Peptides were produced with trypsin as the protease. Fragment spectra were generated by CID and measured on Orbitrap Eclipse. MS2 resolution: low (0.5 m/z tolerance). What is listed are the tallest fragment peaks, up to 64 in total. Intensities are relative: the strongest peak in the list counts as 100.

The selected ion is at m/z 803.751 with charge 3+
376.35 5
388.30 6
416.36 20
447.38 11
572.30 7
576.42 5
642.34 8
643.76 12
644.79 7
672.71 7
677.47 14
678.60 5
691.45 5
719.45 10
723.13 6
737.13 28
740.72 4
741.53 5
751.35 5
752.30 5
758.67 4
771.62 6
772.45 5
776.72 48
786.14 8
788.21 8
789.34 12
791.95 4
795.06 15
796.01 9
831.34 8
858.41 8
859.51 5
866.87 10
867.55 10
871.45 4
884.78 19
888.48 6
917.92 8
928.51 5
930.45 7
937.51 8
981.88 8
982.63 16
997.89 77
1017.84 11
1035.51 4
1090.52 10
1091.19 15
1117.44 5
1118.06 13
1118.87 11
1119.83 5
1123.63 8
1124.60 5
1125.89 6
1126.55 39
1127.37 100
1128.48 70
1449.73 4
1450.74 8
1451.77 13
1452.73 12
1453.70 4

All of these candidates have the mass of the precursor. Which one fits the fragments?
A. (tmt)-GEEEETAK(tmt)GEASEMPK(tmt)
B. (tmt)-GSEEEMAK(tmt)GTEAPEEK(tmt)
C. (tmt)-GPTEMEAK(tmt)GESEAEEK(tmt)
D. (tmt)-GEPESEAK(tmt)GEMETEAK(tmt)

D
b and y ions with a match: 5 for A, 3 for B, 4 for C and 20 for D.

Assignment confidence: very strong
Peak annotations: 376.35 y_1; 388.30 a_2; 416.36 b_2; 447.38 y_2; 576.42 y_3; 642.34 b_4; 643.76 b_8²⁺; 672.71 b_9²⁺; 677.47 y_4; 678.60 y_4 isotope; 737.13 b_10²⁺; 776.72 y_10²⁺; 789.34 y_5-NH3; 858.41 b_6; 859.51 b_6 isotope; 866.87 b_12²⁺; 884.78 y_12²⁺; 937.51 y_6; 981.88 b_14²⁺; 997.89 y_14²⁺; 1017.84 b_15²⁺; 1123.63 y_8; 1124.60 y_8 isotope